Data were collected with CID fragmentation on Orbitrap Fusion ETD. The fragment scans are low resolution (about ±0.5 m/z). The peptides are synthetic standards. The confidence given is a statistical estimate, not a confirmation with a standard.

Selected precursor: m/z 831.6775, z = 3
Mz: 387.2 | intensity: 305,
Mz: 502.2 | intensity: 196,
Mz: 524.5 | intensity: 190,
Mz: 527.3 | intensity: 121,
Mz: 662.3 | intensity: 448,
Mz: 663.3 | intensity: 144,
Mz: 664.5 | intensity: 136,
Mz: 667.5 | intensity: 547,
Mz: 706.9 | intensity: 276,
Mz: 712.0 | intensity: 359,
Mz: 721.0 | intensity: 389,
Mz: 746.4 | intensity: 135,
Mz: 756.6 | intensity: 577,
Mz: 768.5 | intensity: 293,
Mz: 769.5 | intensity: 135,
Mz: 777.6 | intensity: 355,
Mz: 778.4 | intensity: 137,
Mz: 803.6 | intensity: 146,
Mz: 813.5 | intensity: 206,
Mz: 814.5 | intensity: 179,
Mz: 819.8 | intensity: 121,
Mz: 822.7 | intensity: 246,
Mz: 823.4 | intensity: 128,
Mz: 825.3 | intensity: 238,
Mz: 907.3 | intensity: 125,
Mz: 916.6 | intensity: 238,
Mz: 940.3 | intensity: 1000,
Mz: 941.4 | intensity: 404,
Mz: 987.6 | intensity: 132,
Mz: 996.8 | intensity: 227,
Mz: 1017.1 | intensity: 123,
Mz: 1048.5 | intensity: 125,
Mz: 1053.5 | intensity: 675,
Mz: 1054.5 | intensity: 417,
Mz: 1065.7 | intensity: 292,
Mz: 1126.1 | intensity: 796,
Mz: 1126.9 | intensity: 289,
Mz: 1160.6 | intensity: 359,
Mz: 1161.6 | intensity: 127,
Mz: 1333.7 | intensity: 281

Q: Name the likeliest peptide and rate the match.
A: LESMGYHFC[+57.0215]DSLLDYC[+57.0215]DPDR
Estimated confidence: high

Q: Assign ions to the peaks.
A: y3+ 387.2; y4+ 502.2; y5+ 662.3; y6+ 825.3; y7+ 940.3; y8+ 1053.5; y8++ 527.3; y16++ 1017.1; y18++ 1126.1; b12++ 721.0; b13++ 777.6; b15++ 916.6; b16++ 996.8; b12-H2O++ 712.0; b13-H2O++ 768.5; b16-H2O++ 987.6; y14++ or b15-H2O++ 907.3; y7+ isotope 941.4; y8+ isotope 1054.5

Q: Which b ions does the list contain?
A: b12, b13, b15 and b16.

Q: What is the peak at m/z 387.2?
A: The peak at m/z 387.2 is the ion y3+, which here means the last 3 residues (PDR), charge 1+.

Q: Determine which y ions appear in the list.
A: y3, y4, y5, y6, y7, y8, y16 and y18.

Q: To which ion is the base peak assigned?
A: m/z 940.3 is assigned as y7+, that is, the last 7 residues (DYCDPDR), charge 1+.